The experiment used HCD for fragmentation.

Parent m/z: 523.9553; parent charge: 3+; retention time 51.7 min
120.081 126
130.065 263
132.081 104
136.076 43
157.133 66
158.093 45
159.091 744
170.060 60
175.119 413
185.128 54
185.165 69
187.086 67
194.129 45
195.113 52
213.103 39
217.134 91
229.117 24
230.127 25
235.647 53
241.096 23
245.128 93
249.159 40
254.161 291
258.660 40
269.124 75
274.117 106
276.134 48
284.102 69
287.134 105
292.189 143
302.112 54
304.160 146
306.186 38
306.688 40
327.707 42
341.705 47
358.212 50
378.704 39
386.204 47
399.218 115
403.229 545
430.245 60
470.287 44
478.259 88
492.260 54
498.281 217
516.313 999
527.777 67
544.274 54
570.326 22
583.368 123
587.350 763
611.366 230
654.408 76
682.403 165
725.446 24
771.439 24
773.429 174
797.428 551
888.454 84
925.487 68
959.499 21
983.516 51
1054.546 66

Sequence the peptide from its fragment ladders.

Converting the precursor at m/z 523.9553 (3+) to neutral mass gives 1568.844 Da.

y series, reading in from the C-terminus, initial value water plus a proton (19.018):
y1 175.119: +156.101 = R
y2 304.160: +129.041 = E
y3 403.229: +99.069 = V
y4 516.313: +113.084 = L/I
y5 587.350: +71.037 = A
y6 773.429: +186.079 = W
y7 888.454: +115.025 = D
y8 959.499: +71.045 = A
Going from the last y ion to the whole peptide (MH+): 610.35 = residues not identified by this step

b series (read from the N-terminus; start 1.007, a proton):
b2 254.161: +253.154 = maybe P + R; order not shown
b4 498.281: +244.120 = maybe F + P, or L/I + M; order not shown
b5 611.366: +113.085 = L/I
b6 682.403: +71.037 = A
b7 797.428: +115.025 = D
b8 983.516: +186.088 = W
b9 1054.546: +71.030 = A

So far the sequence reads [gap 253.154][gap 244.120]LADWALVER, with masses in place of the unread parts. L stands for leucine or isoleucine, which have the same mass.

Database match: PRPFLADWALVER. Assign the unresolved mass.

253.154 = PR (calculated 253.154)
244.120 = PF (calculated 244.121)
The whole peptide comes to 1568.846 Da, against 1568.844 measured.

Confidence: secure
Peak assignments:
  120.081 imm F
  157.133 internal LA-CO
  158.093 y1-NH3
  159.091 imm W
  175.119 y1
  185.128 internal LA
  217.134 internal PF-CO
  229.117 internal VE
  245.128 internal PF
  254.161 b2
  258.660 y4²⁺
  274.117 internal DW-CO
  287.134 y2-NH3
  302.112 internal DW
  304.160 y2
  306.186 b5²⁺
  341.705 b6²⁺
  358.212 internal PFL
  378.704 y6-NH3²⁺
  386.204 y3-NH3
  399.218 b7²⁺
  403.229 y3
  470.287 a4
  492.260 b8²⁺
  498.281 b4
  516.313 y4
  527.777 b9²⁺
  544.274 internal PFLAD
  570.326 y5-NH3
  583.368 a5
  587.350 y5
  611.366 b5
  654.408 a6
  682.403 b6
  773.429 y6
  797.428 b7
  888.454 y7
  959.499 y8
  983.516 b8
  1054.546 b9